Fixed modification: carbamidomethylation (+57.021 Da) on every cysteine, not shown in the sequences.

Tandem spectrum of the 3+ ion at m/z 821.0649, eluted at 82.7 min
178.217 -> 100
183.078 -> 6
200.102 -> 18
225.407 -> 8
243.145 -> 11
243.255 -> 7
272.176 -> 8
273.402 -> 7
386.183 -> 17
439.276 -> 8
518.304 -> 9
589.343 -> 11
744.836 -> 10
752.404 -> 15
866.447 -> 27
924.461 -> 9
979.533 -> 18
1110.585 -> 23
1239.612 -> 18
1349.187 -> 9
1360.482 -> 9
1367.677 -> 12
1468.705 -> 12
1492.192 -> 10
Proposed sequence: AQWITYETTQEMLNYAK(+114.04)TR
Est. probability: 99%
Modifications: a diglycine remnant of ubiquitin on K17
Formula: C108H165N29O35S
Explained intensity: 49%
Bonds covered: 11 of 18
Protein match: Kinetochore-associated protein 1 (KNTC1, P50748)
Protein's organism: Homo sapiens
Order not shown by the fragments: A1-Q2, I4-T8, K17-R19
Annotation: 866.447 y6, 1110.585 y8, 200.102 b2, 1239.612 y9, 979.533 y7, 386.183 b3, 752.404 y5, 1367.677 y10, 1468.705 y11, 589.343 y4, 518.304 y3, 183.078 b2-NH3

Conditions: Sampled organism(s): Homo sapiens. Conditions of this sample: strain: HEK293T; material: cells; genotype: mysterin RZ finger mutant (H4509A) overexpression; extract: K-ε-GG ubiquitin remnant peptide enrichment. Protease for the digest: trypsin. Fragmentation by HCD; spectra measured on Orbitrap Fusion Lumos.